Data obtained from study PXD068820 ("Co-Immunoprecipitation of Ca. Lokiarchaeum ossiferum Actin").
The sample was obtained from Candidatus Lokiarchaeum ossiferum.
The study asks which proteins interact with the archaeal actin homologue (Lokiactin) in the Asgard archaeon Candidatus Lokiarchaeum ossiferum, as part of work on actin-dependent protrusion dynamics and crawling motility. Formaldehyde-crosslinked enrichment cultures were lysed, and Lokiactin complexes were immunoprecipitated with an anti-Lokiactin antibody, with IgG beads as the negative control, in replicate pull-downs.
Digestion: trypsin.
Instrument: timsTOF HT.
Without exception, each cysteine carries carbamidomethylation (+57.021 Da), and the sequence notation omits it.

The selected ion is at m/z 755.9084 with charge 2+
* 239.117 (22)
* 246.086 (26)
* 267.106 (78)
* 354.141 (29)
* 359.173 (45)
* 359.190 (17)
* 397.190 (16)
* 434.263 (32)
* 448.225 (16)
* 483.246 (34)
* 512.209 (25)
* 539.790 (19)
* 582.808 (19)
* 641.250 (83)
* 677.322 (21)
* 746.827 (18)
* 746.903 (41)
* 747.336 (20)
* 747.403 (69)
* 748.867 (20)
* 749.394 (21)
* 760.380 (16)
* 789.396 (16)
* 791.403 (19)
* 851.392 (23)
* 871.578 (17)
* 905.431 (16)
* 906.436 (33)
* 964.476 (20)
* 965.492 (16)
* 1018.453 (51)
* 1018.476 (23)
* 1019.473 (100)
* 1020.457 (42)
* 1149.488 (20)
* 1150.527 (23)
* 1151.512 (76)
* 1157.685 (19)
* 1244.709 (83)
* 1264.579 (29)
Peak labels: 434.263 y4; 1157.685 y11; 1244.709 y12; 267.106 b2; 354.141 b3; 512.209 b5; 641.250 b6; 851.392 b8; 964.476 b9; 582.808 b11²⁺; 239.117 a2; 746.903 prec-H2O²⁺; 747.403 prec-NH3²⁺
Leading candidate: HESSAEPILLSSIK (0.99)
Formula: C66H111N17O23; Error: -1.1 ppm; Order taken from the database: H1-E2, S4-A5, P7-I8, S12-K14
Probable co-eluting peptide: MNLMNDIETSDPK (2+), giving 359.173 b3; 359.190 y3; 789.396 y7; 1018.476 y9; 1149.488 b10